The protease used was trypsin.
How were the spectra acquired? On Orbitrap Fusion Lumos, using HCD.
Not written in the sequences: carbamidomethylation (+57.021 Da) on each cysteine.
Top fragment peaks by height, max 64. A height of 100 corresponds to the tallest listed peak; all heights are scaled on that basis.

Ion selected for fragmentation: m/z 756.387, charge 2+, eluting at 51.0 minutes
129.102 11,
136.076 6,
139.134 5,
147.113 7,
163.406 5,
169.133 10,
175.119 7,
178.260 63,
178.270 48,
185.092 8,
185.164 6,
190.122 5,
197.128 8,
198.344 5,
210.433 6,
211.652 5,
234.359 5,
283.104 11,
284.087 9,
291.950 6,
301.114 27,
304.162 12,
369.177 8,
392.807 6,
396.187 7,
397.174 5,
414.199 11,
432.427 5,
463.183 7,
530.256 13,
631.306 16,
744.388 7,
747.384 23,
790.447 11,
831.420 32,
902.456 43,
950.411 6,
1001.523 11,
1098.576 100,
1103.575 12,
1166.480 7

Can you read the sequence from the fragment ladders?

Precursor m/z = 756.387, charge = 2+, neutral mass = 1510.759 Da.

Here is the y series, read from the C-terminus and starting from water plus a proton (19.018):
y1 175.119: +156.101 = R
y2 304.162: +129.043 = E
y4 530.256: +226.094 = a gap, perhaps E + P
y5 631.306: +101.050 = T
y6 744.388: +113.082 = L/I
y7 831.420: +87.032 = S
y8 902.456: +71.036 = A
y9 1001.523: +99.067 = V
y10 1098.576: +97.053 = P
Intact peptide (MH+) less the final y ion: 413.19 = residues left unassigned

b series, read from the N-terminus, starting from a proton (1.007):
b? 301.114: +300.107 = a gap, perhaps H + Y, or N + W
b? 414.199: +113.085 = L/I

These steps get as far as <gap 300.107>LPVASLT<gap 226.094>ER, leaving the gaps open. Any L could be I.

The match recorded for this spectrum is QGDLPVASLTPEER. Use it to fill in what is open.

QGD weighs 300.107, for the gap of 300.107.
PE weighs 226.095, for the gap of 226.094.
Peptide mass: 1510.763 Da (calculated).

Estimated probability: 0.99
Marked peaks: 169.133 internal-PV-28, 175.119 y(1), 197.128 internal-PV, 283.104 b(3)-18, 284.087 b(3)-17, 301.114 b(3), 304.162 y(2), 396.187 b(4)-18, 397.174 b(4)-17, 414.199 b(4), 530.256 y(4), 631.306 y(5), 744.388 y(6), 747.384 parent-18^2+, 831.420 y(7), 902.456 y(8), 1001.523 y(9), 1098.576 y(10)
Looks chimeric with: EKPSYDTETDPSEGLM(+15.99)NVLK [z=3] - 147.113 y(1), 790.447 y(7), 950.411 b(8), 1103.575 y(10), 1166.480 b(10)